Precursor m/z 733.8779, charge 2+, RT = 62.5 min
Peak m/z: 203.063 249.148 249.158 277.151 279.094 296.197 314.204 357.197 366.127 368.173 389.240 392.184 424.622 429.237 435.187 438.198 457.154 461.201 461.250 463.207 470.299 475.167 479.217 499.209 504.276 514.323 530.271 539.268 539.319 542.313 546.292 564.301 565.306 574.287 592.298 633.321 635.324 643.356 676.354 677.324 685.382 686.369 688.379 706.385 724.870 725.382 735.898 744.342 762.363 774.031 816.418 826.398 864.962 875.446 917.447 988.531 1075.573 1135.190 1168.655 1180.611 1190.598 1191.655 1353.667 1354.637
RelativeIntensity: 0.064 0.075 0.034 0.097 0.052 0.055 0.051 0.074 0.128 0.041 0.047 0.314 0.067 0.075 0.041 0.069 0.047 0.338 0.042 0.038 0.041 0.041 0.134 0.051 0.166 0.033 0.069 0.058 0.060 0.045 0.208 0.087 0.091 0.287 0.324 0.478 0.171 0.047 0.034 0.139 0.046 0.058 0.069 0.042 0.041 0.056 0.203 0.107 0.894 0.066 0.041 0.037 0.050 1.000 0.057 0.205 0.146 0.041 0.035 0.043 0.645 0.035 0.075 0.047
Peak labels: 504.276 [y4]; 633.321 [y5]; 762.363 [y6]; 875.446 [y7]; 988.531 [y8]; 1075.573 [y9]; 1190.598 [y10]; 1353.667 [y11]; 677.324 [y11(2+)]; 277.151 [b2]; 392.184 [b3]; 479.217 [b4]; 592.298 [b5]; 744.342 [y6-H2O]; 461.201 [b4-H2O]; 574.287 [b5-H2O]; 816.418 [b7-H2O]; 249.158 [a2]; 564.301 [a5]; 724.870 [precursor-H2O(2+)]; 366.127 [int. YDS]; 429.237 [int. DSLI]; 475.167 [int. EEDT]
Possible sequences: {"IYDSLIEEDTLR": "99%"}
Modified residues: none; Molecular formula: C64H103N15O24; Calculated mass: 1465.7300 Da; Mass error: +7.6 ppm; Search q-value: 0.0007; Protein match: Polyphosphate kinase (ppk, A0A1M5IBI1); Location: 261-272; Protein's organism: Flavobacterium johnsoniae; Precursor neutral mass: 1465.741 Da; Residues the ladder does not order: D9-R12

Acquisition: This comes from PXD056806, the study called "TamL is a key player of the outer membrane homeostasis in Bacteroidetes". Sampled organism(s): Flavobacterium johnsoniae. Conditions of this sample: medium: CYE medium. Digestion of the proteins employed trypsin. What were the spectra measured on? timsTOF Pro.